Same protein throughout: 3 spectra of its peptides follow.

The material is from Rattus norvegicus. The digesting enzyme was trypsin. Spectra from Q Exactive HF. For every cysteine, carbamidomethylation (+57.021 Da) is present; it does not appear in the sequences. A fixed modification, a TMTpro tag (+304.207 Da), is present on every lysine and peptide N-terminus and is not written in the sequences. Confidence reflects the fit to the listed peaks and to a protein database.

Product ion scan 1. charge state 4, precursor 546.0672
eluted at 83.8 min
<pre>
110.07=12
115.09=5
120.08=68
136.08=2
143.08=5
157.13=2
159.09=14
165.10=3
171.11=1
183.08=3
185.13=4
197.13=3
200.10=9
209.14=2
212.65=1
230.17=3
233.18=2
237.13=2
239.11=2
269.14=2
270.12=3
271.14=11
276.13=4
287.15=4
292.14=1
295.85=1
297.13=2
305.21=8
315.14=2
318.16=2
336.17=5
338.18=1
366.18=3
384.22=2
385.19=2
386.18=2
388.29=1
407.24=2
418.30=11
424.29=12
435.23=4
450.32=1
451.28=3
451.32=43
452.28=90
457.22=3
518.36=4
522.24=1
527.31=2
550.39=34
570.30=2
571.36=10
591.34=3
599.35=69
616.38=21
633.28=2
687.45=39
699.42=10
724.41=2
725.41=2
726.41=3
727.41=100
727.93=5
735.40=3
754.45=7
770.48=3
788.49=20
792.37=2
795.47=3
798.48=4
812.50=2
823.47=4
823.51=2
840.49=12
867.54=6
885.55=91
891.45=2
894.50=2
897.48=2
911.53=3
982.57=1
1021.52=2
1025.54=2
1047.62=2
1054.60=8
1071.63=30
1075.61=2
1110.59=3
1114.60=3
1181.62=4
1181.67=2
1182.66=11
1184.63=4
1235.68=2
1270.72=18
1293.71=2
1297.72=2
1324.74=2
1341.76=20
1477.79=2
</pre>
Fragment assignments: y(1) +K (451.32); y(2) +V (550.39); y(3) +H (687.45); y(4) +T (788.49); y(5) +P (885.55); y(5)^3 (295.85); y(6) +W (1071.63); y(8) +AQ (1270.72); y(9) +A (1341.76); y(10)^2 +L (727.93); b(1) +F (452.28); b(2) +F (599.35); b(3) +Q (727.41); b(4) +L (840.49); b(5) +A (911.53); b(6) +A (982.57); y(4)-H2O (770.48); y(5)-H2O (867.54); y(6)-NH3 (1054.60); y(6)-H2O^2 (527.31); y(7)-H2O (1181.67); y(7)-NH3 (1182.66); y(7)-H2O^2 (591.34); y(9)-NH3 (1324.74); b(4)-NH3 (823.47); b(5)-NH3 (894.50); b(10)-NH3 (1477.79); a(1) (424.29); a(2) (571.36); a(3) (699.42); a(4) (812.50); int. AA-CO (115.09); int. AA (143.08); int. LA-CO (157.13); int. LA (185.13); int. AQ (200.10); int. HV-CO (209.14); int. HV (237.13); int. TH (239.11); int. AAQ (271.14); int. FQ (276.13); int. QW-CO (287.15); int. QW (315.14); int. PTH-H2O (318.16); int. PTH (336.17); int. THV (338.18); int. QLAA (384.22); int. WPT (385.19); int. AQW (386.18); int. PTHV (435.23); int. AAQW (457.22); int. WPTH (522.24); imm H (110.07); imm F (120.08); imm W (159.09); cleaved tag (305.21)
Interpretation: FFQLAAQWPTHVK (99%)

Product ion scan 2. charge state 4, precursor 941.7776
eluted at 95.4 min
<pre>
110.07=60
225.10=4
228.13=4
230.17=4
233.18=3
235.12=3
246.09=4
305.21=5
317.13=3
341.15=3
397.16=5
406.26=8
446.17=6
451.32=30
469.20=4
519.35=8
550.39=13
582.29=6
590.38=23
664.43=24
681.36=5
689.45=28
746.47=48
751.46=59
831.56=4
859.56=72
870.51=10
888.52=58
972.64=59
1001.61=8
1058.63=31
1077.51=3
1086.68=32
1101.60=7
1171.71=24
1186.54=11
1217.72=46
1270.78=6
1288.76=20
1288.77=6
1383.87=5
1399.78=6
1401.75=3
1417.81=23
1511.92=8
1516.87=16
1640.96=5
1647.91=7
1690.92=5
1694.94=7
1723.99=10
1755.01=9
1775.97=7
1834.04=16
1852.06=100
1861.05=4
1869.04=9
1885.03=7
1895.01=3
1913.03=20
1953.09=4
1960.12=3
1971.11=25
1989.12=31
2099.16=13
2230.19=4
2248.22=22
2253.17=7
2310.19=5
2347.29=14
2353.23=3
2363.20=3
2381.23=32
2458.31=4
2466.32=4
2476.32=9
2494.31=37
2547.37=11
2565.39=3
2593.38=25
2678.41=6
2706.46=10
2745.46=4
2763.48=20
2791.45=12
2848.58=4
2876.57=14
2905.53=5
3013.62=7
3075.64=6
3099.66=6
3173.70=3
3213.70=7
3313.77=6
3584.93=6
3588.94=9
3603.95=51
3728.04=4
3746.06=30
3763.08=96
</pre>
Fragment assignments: y(1) +K (451.32); y(2) +V (550.39); y(3) +N (664.43); y(4) +S (751.46); y(5) +H (888.52); y(6) +L (1001.61); y(7) +G (1058.63); y(8) +L (1171.71); y(9) +V (1270.78); y(10) +L (1383.87); y(12) +GA (1511.92); y(13) +E (1640.96); y(14) +N (1755.01); y(15) +P (1852.06); y(16) +H (1989.12); y(18) +MQ (2248.22); y(19) +V (2347.29); y(20) +E (2476.32); y(21) +A (2547.37); y(22) +M (2678.41); y(24) +IN (2905.53); y(26) +GL (3075.64); b(1) +T (406.26); b(2) +L (519.35); b(3) +A (590.38); b(4) +V (689.45); b(5) +G (746.47); b(6) +L (859.56); b(7) +I (972.64); b(8) +N (1086.68); b(9) +M (1217.72); b(10) +A (1288.76); b(11) +E (1417.81); b(12) +V (1516.87); b(13) +M (1647.91); b(14) +Q (1775.97); b(15) +H (1913.03); b(18) +PNE (2253.17); b(19) +G (2310.19); b(20) +A (2381.23); b(21) +L (2494.31); b(22) +V (2593.38); b(23) +L (2706.46); b(24) +G (2763.48); b(25) +L (2876.57); b(26) +H (3013.62); b(29) +SNV (3313.77); y(5)-H2O (870.51); y(15)-H2O (1834.04); y(16)-H2O (1971.11); y(17)-H2O (2099.16); y(18)-H2O (2230.19); y(20)-H2O (2458.31); b(15)-H2O (1895.01); b(20)-H2O (2363.20); b(24)-H2O (2745.46); a(6) (831.56); a(15) (1885.03); a(20) (2353.23); a(21) (2466.32); a(22) (2565.39); a(25) (2848.58); int. HS (225.10); int. IN (228.13); int. HP (235.12); int. NM (246.09); int. NMA (317.13); int. PNE (341.15); int. MQH (397.16); int. NMAE (446.17); int. PNEGA (469.20); int. PNEGAL (582.29); imm H (110.07); cleaved tag (305.21)
Interpretation: TLAVGLINMAEVMQHPNEGALVLGLHSNVK (99%)

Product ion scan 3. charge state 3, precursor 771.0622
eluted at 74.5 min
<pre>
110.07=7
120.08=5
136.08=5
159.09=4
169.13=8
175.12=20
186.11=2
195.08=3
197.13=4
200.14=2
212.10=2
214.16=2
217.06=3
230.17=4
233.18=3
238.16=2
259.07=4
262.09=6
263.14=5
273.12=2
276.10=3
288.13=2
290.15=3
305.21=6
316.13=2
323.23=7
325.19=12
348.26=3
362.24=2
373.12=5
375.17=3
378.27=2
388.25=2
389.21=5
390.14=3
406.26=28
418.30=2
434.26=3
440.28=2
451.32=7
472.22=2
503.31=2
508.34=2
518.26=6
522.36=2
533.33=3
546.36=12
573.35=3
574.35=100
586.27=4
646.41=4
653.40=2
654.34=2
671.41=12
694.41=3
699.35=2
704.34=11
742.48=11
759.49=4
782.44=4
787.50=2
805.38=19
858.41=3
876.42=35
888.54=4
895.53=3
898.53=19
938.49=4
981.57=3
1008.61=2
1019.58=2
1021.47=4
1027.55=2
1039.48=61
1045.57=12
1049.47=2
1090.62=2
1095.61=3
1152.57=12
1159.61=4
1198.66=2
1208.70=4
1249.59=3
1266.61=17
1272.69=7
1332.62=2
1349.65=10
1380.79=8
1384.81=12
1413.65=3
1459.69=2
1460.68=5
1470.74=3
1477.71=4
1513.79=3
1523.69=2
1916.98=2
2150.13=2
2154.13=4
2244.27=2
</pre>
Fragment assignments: y(1) +R (175.12); y(2) +D (290.15); y(3) +V (389.21); y(4) +E (518.26); y(5) +W (704.34); y(6) +T (805.38); y(7) +A (876.42); y(8) +Y (1039.48); y(9) +L (1152.57); y(10) +N (1266.61); y(11) +M(ox) (1413.65); b(1) +T (406.26); b(2) +P (503.31); b(3) +A (574.35); b(4) +P (671.41); b(6) +VQ (898.53); b(7) +M(ox) (1045.57); b(8) +N (1159.61); b(9) +L (1272.69); y(2)-NH3 (273.12); y(3)-H2O^2 (186.11); y(7)-H2O (858.41); y(8)-H2O (1021.47); y(10)-NH3 (1249.59); y(11)-CH4SO (1349.65); y(12)-CH4SO (1477.71); y(12)-H2O (1523.69); b(4)-H2O (653.40); b(7)-CH4SO (981.57); b(7)-H2O (1027.55); b(8)-CH4SO (1095.61); b(9)-CH4SO (1208.70); a(1) (378.27); a(3) (546.36); int. PV-CO (169.13); int. PV (197.13); int. M(ox)N (262.09); int. QM(ox) (276.10); int. TW (288.13); int. WE (316.13); int. PVQ (325.19); int. VQM(ox) (375.17); int. QM(ox)N (390.14); int. PVQM(ox) (472.22); int. PVQM(ox)N (586.27); int. PVQM(ox)NL (699.35); imm Y (136.08); imm W (159.09); cleaved tag (305.21)
Interpretation: TPAPVQM(ox)NLYATWEVDR (99%)
Likely interfering peptide: EVLIEMAK (2+), giving y(1) (451.32); y(2) (522.36); b(2) (533.33); b(3) (646.41); b(4) (759.49); y(4) (782.44); b(5) (888.54); y(5) (895.53); y(6) (1008.61); b(6) (1019.58); b(7) (1090.62)

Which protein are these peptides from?
Phosphofurin acidic cluster sorting protein 1 (Pacs1, O88588).

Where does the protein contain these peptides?
TPAPVQMNLYATWEVDR (93-109), TLAVGLINMAEVMQHPNEGALVLGLHSNVK (208-237), FFQLAAQWPTHVK (936-948).

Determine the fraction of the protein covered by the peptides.
Coverage: 60 of 961 residues, 6%.